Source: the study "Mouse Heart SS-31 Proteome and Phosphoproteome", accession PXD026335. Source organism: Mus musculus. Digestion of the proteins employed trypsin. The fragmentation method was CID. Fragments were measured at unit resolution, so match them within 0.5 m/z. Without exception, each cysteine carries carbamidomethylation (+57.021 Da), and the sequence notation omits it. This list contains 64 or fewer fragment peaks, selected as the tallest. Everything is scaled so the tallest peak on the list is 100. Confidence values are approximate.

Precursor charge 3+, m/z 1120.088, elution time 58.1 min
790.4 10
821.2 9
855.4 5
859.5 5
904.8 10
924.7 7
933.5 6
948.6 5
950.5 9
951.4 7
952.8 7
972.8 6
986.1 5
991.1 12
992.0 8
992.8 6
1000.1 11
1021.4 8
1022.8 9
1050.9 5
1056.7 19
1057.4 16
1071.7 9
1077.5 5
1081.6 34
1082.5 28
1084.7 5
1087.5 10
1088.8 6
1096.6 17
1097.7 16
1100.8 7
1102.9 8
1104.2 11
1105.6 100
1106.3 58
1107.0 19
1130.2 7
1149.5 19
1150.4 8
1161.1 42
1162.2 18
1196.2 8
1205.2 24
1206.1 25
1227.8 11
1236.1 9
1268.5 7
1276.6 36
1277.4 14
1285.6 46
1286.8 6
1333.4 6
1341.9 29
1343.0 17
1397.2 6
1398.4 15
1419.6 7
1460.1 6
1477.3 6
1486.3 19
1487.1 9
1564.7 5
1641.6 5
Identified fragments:
m/z 790.4: b6
m/z 821.2: y15^2
m/z 855.4: y16-H3PO4^2
m/z 859.5: b15-H3PO4^2
m/z 950.5: b7 or y9-H2O
m/z 991.1: y26^3 or y18^2
m/z 1021.4: b8
m/z 1056.7: y20-H3PO4^2 or y19^2
m/z 1087.5: precursor-H3PO4^3
m/z 1096.6: y20-H2O^2
m/z 1105.6: y20^2
m/z 1107.0: b19-H2O^2
m/z 1149.5: b9
m/z 1150.4: b9 isotope
m/z 1196.2: b20^2 or y22-H2O^2
m/z 1205.2: y22^2
m/z 1236.1: y23-H3PO4^2
m/z 1268.5: y12-H2O
m/z 1341.9: y24^2
m/z 1398.4: y13-NH3
Putative IDs:
1) DCLCQLCAQPMSSS(+79.97)PKEASCSSNCAGCGR (prob. 30%)
2) DCLCQLCAQPMSSSPKEASCSS(+79.97)NCAGCGR (prob. 25%)
3) DCLCQLCAQPMSSSPKEASCS(+79.97)SNCAGCGR (prob. 20%)
4) DCLCQLCAQPMSSSPKEAS(+79.97)CSSNCAGCGR (prob. 15%)
Neutral mass: 3357.242 Da